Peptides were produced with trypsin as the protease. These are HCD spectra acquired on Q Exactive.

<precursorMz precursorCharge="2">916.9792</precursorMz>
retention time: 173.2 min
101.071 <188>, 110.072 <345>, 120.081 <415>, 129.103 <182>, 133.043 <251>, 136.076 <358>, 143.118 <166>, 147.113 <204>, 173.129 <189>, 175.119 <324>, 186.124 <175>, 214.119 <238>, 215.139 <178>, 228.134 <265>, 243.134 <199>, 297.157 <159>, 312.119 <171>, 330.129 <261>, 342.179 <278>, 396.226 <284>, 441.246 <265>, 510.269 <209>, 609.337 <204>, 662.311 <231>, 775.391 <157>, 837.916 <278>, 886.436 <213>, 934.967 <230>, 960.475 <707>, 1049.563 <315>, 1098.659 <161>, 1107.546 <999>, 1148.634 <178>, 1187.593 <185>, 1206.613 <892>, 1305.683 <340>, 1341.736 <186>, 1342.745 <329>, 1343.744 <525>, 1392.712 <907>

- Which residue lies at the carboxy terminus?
  The residue is arginine (R).

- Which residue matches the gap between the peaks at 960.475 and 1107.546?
  Subtraction gives 147.071, which matches the residue mass of phenylalanine (F) (147.068).

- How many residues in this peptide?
  Length: 18 residues.

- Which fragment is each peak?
  101.071	a(2)
120.081	immonium F
175.119	y(1)
186.124	int VN-28
214.119	int VN
228.134	b(3)
312.119	int EEA-18
330.129	int EEA
342.179	b(4)
441.246	b(5)
510.269	b(6)-18
609.337	b(7)-18
662.311	y(6)
775.391	y(7)
960.475	y(9)
1107.546	y(10)
1206.613	y(11)
1305.683	y(12)
1392.712	y(13)

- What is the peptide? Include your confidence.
  AGVNVSVVFGQLSEEAAR - high, 99%

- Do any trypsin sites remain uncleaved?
  Zero missed sites.

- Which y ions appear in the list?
  y1, y6, y7, y9, y10, y11, y12 and y13.

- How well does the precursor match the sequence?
  The calculated m/z is 916.9787, so the error is +0.6 ppm.

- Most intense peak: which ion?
  m/z 1107.546, ion y(10), the last 10 residues (FGQLSEEAAR), charge 1+.